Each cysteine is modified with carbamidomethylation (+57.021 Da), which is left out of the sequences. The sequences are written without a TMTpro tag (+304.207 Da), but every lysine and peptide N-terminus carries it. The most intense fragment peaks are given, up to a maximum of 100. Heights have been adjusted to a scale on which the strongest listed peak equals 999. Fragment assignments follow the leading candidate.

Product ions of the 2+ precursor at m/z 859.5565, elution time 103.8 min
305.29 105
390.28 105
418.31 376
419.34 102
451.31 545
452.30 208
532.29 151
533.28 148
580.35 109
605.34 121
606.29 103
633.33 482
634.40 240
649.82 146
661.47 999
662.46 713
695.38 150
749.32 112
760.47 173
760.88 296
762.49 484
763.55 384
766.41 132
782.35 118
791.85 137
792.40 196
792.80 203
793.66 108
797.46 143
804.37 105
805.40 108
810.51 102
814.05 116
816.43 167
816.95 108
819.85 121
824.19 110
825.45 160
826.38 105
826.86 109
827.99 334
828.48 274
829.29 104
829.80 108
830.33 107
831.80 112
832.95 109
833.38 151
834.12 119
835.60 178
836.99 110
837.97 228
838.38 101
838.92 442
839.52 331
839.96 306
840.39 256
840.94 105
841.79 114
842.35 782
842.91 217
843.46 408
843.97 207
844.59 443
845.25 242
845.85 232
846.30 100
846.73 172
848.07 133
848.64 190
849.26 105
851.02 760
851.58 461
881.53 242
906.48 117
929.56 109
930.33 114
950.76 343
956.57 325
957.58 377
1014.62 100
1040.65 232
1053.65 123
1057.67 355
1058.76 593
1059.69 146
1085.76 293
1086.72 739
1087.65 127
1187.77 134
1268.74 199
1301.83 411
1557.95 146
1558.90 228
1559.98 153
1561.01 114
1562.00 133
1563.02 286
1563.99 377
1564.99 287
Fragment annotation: 451.31 y1+ +K, 661.47 y3+ +PL, 762.49 y4+ +T, 1085.76 y7+ +PLL, 418.31 b1+ +I, 532.29 b2+ +N, 633.33 b3+ +T, 956.57 b6+ +PLL, 1057.67 b7+ +T, 825.45 b5-H2O+, 1040.65 b7-NH3+, 390.28 a1+, 605.34 a3+, 851.02 p-H2O++, 419.34 b1+ isotope, 452.30 y1+ isotope, 634.40 b3+ isotope, 826.38 b5-H2O+ isotope
Suggested sequence: INTPLLTPLK
Confidence: near certain
Could also be: none
Modified residues: only the fixed ones | Explained intensity: 26% | Bond coverage: 6 of 9 | Source protein: Ubiquitin carboxyl-terminal hydrolase 1 (USP1, O94782) | Protein positions: 552-561 | Protein's organism: Homo sapiens | Neutral mass: 1717.098 Da | Order taken from the database: P4-L6, P8-L9

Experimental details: The material is from Homo sapiens. Cleavage enzyme: trypsin. MS2 fragmentation method: CID. Expect fragment mass errors of up to 0.5 m/z.